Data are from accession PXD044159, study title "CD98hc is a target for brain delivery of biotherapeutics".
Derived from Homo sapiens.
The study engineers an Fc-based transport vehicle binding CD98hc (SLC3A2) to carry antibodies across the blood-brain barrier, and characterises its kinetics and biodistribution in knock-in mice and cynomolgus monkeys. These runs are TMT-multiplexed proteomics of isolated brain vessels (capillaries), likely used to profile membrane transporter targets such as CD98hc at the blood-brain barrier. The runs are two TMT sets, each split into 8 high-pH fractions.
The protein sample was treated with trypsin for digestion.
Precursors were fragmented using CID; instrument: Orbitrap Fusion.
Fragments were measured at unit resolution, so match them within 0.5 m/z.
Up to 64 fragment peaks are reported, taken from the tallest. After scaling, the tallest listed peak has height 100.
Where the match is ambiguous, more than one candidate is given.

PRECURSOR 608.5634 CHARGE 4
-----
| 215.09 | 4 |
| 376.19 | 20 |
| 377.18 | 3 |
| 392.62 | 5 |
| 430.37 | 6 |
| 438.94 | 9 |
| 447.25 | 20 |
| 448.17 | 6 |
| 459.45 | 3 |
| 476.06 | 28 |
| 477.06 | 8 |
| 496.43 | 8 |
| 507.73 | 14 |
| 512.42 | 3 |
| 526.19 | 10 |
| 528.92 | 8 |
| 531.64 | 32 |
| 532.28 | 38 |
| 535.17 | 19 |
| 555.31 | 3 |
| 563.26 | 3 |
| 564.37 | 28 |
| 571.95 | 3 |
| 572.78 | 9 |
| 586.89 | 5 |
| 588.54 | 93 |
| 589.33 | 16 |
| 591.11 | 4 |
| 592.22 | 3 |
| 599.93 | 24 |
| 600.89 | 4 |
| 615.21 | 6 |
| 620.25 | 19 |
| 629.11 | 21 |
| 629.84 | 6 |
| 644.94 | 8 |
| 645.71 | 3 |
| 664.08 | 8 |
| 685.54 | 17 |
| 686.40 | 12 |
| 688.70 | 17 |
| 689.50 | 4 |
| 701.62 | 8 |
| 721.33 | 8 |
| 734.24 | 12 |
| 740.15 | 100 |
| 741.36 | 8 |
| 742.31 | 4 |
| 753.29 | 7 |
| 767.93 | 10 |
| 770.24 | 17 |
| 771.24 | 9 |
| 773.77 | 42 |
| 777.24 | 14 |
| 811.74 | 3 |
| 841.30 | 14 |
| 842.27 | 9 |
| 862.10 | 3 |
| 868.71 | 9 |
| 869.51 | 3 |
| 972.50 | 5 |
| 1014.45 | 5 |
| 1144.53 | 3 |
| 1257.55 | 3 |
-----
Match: ITDLEHFAESLIADEHYAK(tmt) [near certain]
Mods: a TMT 6/10/11-plex tag on K19; Formula: C107[13C]4H168N25[15N]O35; Monoisotopic mass: 2430.2270 Da; Explained intensity: 50%; Bonds covered: 12 of 18; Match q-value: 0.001; Organism: Homo sapiens; Observed mass: 2430.224 Da; Residues the ladder does not order: D3-H6, A8-E9, E15-Y17
Assigned peaks: b2 at 215.09 | y1 at 376.19 | y1 isotope at 377.18 | y5(2+) at 438.94 | y2 at 447.25 | y2 isotope at 448.17 | y10(3+) at 459.45 | y12(3+) at 526.19 | b9(2+) at 528.92 | y7(2+) at 531.64 | b10-H2O(2+) at 563.26 | y8(2+) at 588.54 | b11(2+) at 629.11 | y9(2+) at 644.94 | b12(2+) at 685.54 | y10(2+) at 688.70 | b13(2+) at 721.33 | y17(3+) at 740.15 | y18(3+) at 773.77 | y13(2+) at 862.10